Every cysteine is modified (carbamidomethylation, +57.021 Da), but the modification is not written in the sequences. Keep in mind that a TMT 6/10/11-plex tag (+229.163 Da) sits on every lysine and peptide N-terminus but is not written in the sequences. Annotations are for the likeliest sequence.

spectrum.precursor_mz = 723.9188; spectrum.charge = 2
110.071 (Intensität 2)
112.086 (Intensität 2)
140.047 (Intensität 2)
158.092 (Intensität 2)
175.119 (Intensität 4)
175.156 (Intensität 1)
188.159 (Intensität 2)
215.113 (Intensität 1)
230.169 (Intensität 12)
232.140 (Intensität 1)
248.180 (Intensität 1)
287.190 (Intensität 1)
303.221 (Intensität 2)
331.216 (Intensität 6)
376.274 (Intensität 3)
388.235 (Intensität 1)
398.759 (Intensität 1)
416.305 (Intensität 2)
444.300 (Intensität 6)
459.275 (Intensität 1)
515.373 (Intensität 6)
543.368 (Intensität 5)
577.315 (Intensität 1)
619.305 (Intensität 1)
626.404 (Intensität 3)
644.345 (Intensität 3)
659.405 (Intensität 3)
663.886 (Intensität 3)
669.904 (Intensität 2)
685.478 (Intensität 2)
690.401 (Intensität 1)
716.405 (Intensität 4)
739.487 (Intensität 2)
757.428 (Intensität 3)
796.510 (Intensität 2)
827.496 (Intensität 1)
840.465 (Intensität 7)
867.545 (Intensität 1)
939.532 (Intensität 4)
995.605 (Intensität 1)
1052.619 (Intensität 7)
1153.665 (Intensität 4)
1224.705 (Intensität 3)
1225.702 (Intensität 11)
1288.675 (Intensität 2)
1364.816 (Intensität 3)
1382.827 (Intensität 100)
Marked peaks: 175.119 -> y1 +R; 232.140 -> y2 +G; 644.345 -> y7; 757.428 -> y8 +I; 331.216 -> b1 +T; 444.300 -> b2 +L; 543.368 -> b3 +V; 690.401 -> b4 +M(ox); 158.092 -> y1-NH3; 215.113 -> y2-NH3; 840.465 -> y9-CH4SO; 939.532 -> y10-CH4SO; 1052.619 -> y11-CH4SO; 626.404 -> b4-CH4SO; 739.487 -> b5-CH4SO; 796.510 -> b6-CH4SO; 867.545 -> b7-CH4SO; 995.605 -> b8-CH4SO; 303.221 -> a1; 416.305 -> a2; 515.373 -> a3; 112.086 -> immonium R-NH3; 230.169 -> tag ion
Likeliest peptide: TLVM(ox)IGAQGVGR (confidence 99%)
Elemental formula: C59[13C]4H112N17[15N]O18S; Calculated monoisotopic mass: 1445.8227 Da; Precursor mass error: +0.2 ppm; Intensity explained: 35%; Bond coverage: 7 of 11; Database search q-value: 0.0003; From protein: Membrane palmitoylated protein 2 (NEMVEDRAFT_v1g116416, A7SFE0); Location: 311-322; Protein's organism: Nematostella vectensis

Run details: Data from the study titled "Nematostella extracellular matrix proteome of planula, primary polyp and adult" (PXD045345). Sample species: Nematostella vectensis. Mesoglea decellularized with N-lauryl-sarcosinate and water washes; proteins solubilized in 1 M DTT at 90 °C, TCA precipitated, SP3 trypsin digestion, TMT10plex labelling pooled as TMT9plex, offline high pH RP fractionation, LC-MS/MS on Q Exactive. Conditions of this sample: material: decellularized mesoglea (extracellular matrix). Proteolysis was carried out with trypsin. The spectra were recorded on Q Exactive.